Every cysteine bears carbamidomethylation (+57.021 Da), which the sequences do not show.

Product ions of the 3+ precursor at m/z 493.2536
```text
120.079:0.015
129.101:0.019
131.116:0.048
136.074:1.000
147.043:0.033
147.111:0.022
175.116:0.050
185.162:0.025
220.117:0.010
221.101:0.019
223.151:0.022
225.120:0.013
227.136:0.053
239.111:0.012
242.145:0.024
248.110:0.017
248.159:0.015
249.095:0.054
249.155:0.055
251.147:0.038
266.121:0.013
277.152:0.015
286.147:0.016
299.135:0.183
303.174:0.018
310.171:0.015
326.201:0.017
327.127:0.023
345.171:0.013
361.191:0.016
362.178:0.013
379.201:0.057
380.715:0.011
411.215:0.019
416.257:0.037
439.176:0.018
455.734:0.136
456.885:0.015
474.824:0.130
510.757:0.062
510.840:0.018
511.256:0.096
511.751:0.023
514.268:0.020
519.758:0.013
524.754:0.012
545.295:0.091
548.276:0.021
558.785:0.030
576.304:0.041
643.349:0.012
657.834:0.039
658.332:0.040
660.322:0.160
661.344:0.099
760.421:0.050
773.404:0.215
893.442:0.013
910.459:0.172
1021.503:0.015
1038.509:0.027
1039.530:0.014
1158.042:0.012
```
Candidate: YYLQHLDELQR (confident)
Modifications: none | Theoretical neutral mass: 1476.7361 Da | Explained intensity: 71% | Cleavages seen: 10 of 10 | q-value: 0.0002 | Neutral mass: 1476.739 Da | Residues the ladder does not order: none
Annotated peaks:
```text
120.079:0.015 ?
129.101:0.019 ?
131.116:0.048 ?
136.074:1.000 Y immonium
147.043:0.033 ?
147.111:0.022 ?
175.116:0.050 y1
185.162:0.025 ?
220.117:0.010 ?
221.101:0.019 ?
223.151:0.022 int(HL-CO)
225.120:0.013 ?
227.136:0.053 ?
239.111:0.012 ?
242.145:0.024 int(LQ)
248.110:0.017 ?
248.159:0.015 ?
249.095:0.054 ?
249.155:0.055 int(YL-CO)
251.147:0.038 int(HL)
266.121:0.013 int(QH)
277.152:0.015 int(YL)
286.147:0.016 y2-NH3
299.135:0.183 a2
303.174:0.018 y2
310.171:0.015 ?
326.201:0.017 ?
327.127:0.023 b2
345.171:0.013 ?
361.191:0.016 ?
362.178:0.013 ?
379.201:0.057 int(LQH)
380.715:0.011 ?
411.215:0.019 ?
416.257:0.037 y3
439.176:0.018 ?
455.734:0.136 y7(2+)
456.885:0.015 ?
474.824:0.130 ?
510.757:0.062 y8-H2O(2+)
510.840:0.018 ?
511.256:0.096 ?
511.751:0.023 ?
514.268:0.020 ?
519.758:0.013 y8(2+)
524.754:0.012 ?
545.295:0.091 y4
548.276:0.021 ?
558.785:0.030 ?
576.304:0.041 y9(2+)
643.349:0.012 ?
657.834:0.039 y10(2+)
658.332:0.040 y10(2+) 13C
660.322:0.160 y5
661.344:0.099 ?
760.421:0.050 ?
773.404:0.215 y6
893.442:0.013 y7-NH3
910.459:0.172 y7
1021.503:0.015 ?
1038.509:0.027 y8
1039.530:0.014 ?
1158.042:0.012 ?
```

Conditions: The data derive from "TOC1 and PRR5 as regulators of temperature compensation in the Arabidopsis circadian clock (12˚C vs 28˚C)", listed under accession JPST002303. The sample under study is from Arabidopsis thaliana. Digestion was done with trypsin. Mass spectrometer Orbitrap Exploris 480, fragmentation HCD.